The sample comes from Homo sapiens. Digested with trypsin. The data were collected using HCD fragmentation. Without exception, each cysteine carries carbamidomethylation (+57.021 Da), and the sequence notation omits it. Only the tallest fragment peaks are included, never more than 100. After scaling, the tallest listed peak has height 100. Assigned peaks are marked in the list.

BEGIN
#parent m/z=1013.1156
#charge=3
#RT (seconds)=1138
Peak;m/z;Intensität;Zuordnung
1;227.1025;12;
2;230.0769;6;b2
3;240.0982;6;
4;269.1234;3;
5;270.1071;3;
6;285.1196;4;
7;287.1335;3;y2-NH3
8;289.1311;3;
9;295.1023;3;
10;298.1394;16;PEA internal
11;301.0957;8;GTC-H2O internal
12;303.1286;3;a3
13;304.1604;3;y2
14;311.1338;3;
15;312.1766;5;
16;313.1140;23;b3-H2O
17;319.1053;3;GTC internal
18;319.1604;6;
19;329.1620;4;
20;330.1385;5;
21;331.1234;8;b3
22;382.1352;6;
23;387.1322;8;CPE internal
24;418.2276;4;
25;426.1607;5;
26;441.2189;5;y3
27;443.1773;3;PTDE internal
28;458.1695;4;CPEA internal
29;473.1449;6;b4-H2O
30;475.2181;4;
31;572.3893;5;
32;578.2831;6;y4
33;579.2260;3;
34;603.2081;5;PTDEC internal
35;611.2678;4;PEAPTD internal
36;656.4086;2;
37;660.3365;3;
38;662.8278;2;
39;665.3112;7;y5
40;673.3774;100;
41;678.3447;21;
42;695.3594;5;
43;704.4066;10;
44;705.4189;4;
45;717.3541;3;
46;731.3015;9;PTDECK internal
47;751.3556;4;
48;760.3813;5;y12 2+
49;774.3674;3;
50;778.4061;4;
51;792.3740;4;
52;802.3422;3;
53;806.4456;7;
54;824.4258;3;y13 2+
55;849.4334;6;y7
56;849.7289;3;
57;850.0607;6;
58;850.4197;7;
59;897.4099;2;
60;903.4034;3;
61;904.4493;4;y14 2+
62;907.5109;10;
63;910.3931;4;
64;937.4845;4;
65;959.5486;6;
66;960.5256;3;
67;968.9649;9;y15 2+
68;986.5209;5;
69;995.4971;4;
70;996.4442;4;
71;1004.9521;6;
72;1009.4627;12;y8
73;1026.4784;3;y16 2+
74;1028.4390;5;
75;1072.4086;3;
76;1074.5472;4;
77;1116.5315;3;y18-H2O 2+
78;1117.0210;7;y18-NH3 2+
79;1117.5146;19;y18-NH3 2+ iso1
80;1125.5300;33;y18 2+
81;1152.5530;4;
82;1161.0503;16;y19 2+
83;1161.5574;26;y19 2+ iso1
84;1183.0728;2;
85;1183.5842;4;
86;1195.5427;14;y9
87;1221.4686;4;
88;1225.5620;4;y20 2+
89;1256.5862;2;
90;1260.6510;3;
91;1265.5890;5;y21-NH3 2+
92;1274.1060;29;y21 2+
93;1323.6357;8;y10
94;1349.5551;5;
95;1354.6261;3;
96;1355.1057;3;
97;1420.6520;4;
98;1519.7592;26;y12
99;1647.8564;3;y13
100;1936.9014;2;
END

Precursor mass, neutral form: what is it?
3036.325 Da, i.e. (m/z − 1.00728) × 3.

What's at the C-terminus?
Arginine (R)

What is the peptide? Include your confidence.
1. (carb)-EGTCPEAPTDECKPVKWCALSHHER (prob. 99%)